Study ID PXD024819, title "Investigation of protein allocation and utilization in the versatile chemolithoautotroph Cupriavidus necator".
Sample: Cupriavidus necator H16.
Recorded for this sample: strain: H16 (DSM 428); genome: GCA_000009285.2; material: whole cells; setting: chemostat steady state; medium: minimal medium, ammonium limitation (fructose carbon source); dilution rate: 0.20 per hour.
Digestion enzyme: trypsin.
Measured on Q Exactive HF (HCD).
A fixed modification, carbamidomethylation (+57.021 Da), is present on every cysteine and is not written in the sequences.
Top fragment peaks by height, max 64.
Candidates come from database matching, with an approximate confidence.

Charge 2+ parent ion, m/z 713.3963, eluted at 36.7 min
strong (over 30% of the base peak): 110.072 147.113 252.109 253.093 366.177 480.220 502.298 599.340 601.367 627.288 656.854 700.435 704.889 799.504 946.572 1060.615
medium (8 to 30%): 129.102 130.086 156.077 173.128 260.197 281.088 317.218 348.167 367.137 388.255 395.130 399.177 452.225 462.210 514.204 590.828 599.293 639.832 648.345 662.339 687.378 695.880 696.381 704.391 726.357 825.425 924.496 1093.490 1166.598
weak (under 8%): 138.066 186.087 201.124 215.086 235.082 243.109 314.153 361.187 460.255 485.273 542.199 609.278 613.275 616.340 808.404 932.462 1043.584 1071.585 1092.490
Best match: IDHNFVVVNAGLK (confident)
PTMs: none | Chemical formula: C65H104N18O18 | Error: +0.3 ppm | Matched intensity: 88% | Bond coverage: 12 of 12 | Protein: 30S ribosomal protein S1 (rpsA, Q0KDH6) | Protein positions: 36-48 | Species: Cupriavidus necator | Precursor neutral mass: 1424.778 Da
Ion assignments:
mz,ion
110.072,imm H
129.102,y(1)-H2O
130.086,y(1)-NH3
147.113,y(1)
186.087,int(NA)
201.124,a(2)
243.109,int(NAG)
252.109,int(HN)
253.093,int(DH)
260.197,y(2)
317.218,y(3)
348.167,b(3)-H2O
361.187,int(NFV)
366.177,b(3)
367.137,int(DHN)
388.255,y(4)
399.177,int(HNF)
452.225,a(4)
460.255,int(NFVV)
462.210,b(4)-H2O
480.220,b(4)
485.273,y(5)-NH3
502.298,y(5)
514.204,int(DHNF)
590.828,y(11)-NH3++
599.293,a(5)
599.340,y(11)++
601.367,y(6)
609.278,b(5)-H2O
627.288,b(5)
648.345,y(12)-NH3++
656.854,y(12)++
700.435,y(7)
704.391,precursor-H2O++
704.889,precursor-NH3++
726.357,b(6)
799.504,y(8)
808.404,b(7)-NH3
825.425,b(7)
924.496,b(8)
946.572,y(9)
1043.584,y(10)-NH3
1060.615,y(10)
1166.598,b(11)